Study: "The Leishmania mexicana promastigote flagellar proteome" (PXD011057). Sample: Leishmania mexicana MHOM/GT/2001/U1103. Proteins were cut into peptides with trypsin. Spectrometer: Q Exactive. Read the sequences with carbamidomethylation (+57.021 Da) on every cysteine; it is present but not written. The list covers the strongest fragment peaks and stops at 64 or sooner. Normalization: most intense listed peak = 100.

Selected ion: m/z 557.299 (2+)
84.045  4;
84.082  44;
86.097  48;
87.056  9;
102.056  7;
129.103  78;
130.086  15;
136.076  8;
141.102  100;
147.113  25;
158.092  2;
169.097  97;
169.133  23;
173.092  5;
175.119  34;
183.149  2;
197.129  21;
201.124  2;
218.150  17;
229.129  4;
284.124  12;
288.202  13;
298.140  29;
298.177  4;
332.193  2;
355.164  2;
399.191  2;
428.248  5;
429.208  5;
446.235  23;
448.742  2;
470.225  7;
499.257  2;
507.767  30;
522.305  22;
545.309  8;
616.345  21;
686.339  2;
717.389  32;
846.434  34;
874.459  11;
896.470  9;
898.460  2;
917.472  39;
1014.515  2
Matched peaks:
147.11: y1
218.15: y2
332.19: y3
446.24: y4
545.31: y5
616.35: y6
717.39: y7
846.43: y8
917.47: y9
1014.52: y10
507.77: y10(2+)
197.13: b2
129.10: y1-H2O
130.09: y1-NH3
201.12: y2-NH3
429.21: y4-NH3
499.26: y10-NH3(2+)
169.13: a2
298.14: int PAE
399.19: int PAET
470.23: int PAETA
84.05: immonium E-H2O
84.08: immonium K-NH3
87.06: immonium N
102.06: immonium E
Interpretation: VPAETAVNNAK (near certain, 99%)
Mods: none
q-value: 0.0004
Species: Leishmania mexicana
Order not shown by the fragments: none